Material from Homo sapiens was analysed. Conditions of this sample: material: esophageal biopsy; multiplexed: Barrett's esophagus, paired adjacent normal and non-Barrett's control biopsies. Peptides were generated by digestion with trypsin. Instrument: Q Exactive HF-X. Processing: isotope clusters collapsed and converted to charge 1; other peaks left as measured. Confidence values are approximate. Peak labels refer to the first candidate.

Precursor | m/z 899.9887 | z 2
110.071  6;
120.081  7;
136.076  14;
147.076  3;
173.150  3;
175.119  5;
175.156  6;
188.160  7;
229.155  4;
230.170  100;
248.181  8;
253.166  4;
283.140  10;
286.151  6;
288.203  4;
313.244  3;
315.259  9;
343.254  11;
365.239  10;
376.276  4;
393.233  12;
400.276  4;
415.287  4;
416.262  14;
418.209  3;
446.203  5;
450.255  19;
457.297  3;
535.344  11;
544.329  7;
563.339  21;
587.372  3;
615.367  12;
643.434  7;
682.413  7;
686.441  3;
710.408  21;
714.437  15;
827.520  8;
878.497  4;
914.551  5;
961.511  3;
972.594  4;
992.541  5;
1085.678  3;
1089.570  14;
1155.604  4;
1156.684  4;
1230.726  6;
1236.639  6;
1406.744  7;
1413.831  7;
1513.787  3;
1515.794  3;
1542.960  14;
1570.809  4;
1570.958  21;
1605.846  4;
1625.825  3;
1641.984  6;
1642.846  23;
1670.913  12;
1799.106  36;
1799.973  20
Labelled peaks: y1 +Q at 147.076, y3 +LR at 416.262, y9 at 1089.570, y10 +F at 1236.639, y12 +GL at 1406.744, b1 +(+229.16)-Y at 393.233, b2 +G at 450.255, b3 +L at 563.339, b4 +F at 710.408, b6 +PA at 878.497, b7 +N at 992.541, b8 +Y at 1155.604, y2-NH3 at 286.151, a1 at 365.239, a3 at 535.344, a4 at 682.413, internal-PAN at 283.140, internal-PANY at 446.203, immonium F at 120.081, immonium Y at 136.076, cleaved tag at 230.170
Best match: (+229.16)-YGLFPANYVELRQ (99%)
Mods: a TMT 6/10/11-plex tag on the N-terminus; Elemental formula: C82[13C]4H128N19[15N]O22; Theoretical neutral mass: 1797.9617 Da; Error: +0.7 ppm; Share of listed intensity explained: 48%; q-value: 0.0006; From protein: Src substrate cortactin (CTTN, Q14247); Position in protein: 538-550; Protein's organism: Homo sapiens